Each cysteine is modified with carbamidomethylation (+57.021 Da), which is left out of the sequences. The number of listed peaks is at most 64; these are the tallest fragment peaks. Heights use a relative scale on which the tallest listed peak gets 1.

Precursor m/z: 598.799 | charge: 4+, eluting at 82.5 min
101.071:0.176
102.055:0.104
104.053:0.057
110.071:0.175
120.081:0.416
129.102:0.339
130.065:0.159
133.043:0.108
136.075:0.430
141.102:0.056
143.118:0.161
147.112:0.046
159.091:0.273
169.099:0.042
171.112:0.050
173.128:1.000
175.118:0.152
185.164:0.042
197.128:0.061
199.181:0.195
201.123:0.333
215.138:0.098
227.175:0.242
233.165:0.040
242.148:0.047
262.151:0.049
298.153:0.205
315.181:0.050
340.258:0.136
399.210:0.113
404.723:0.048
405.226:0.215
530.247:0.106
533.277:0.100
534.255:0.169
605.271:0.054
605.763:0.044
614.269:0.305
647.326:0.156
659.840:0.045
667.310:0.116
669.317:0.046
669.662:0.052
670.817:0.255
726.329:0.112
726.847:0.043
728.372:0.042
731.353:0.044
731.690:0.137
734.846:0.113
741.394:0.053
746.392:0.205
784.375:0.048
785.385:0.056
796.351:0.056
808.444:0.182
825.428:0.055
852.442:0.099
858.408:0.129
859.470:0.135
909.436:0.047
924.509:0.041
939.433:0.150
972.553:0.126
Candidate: TVWKYFVQLCSALEHMHSR, confident, 99%
Calculated mass: 2391.1616 Da; Bond coverage: 14 of 18; Protein match: Serine/threonine-protein kinase Nek7 (NEK7, Q8TDX7); Species: Homo sapiens; Measured neutral mass: 2391.167 Da
Explained peaks: 101.071: imm(Q), 102.055: imm(E), 104.053: imm(M), 110.071: imm(H), 120.081: imm(F), 133.043: imm(C(cam)), 136.075: imm(Y), 159.091: imm(W), 173.128: a2, 175.118: y1, 201.123: b2, 242.148: int. QL, 262.151: y2, 315.181: int. WK, 399.210: y3, 530.247: y4, 534.255: y9^2, 605.271: y10-H2O^2, 605.763: y10-NH3^2, 614.269: y10^2, 667.310: y5, 670.817: y11^2, 726.329: y12-NH3^2, 731.353: y17^3, 734.846: y12^2, 784.375: y13^2, 796.351: y6, 825.428: b6, 909.436: y7, 939.433: y15^2

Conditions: Sample: Homo sapiens. Recorded for this sample: extract: K-GG peptide immunoprecipitation; dose: 15 mg protein input. Proteins were subjected to digestion with trypsin. Fragmented using HCD.